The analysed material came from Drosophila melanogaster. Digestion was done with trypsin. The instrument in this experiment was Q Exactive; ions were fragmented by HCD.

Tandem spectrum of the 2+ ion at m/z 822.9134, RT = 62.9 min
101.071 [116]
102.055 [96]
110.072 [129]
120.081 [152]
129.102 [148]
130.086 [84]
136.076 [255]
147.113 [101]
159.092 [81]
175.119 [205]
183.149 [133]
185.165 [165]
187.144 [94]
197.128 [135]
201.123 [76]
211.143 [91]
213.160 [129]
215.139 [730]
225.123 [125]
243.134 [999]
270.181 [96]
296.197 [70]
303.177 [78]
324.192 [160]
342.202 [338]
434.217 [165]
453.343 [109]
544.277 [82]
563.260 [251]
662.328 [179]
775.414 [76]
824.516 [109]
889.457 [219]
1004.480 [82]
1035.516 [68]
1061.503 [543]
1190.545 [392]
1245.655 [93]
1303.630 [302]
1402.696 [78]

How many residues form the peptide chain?
The peptide is 14 residues long.

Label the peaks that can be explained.
175.12 is y1 +R, 303.18 is y2 +Q, 434.22 is y3 +M, 563.26 is y4 +E, 662.33 is y5 +V, 775.41 is y6 +L, 889.46 is y7 +N, 1004.48 is y8 +D, 1061.50 is y9 +G, 1190.55 is y10 +E, 1303.63 is y11 +L, 1402.70 is y12 +V, 243.13 is b2 +EL, 342.20 is b3 +V, 225.12 is b2-H2O, 324.19 is b3-H2O, 102.06 is a1, 215.14 is a2, 185.17 is internal-LV-CO, 213.16 is internal-LV, 101.07 is immonium Q

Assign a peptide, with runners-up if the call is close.
- ELVLEGDNLVEMQR | 0.99

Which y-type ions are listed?
y1, y2, y3, y4, y5, y6, y7, y8, y9, y10, y11 and y12.

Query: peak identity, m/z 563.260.
Peak m/z 563.260 -> y4: the last 4 residues (EMQR), charge 1+.

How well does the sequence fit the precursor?
-4.0 ppm, based on a calculated m/z of 822.9167.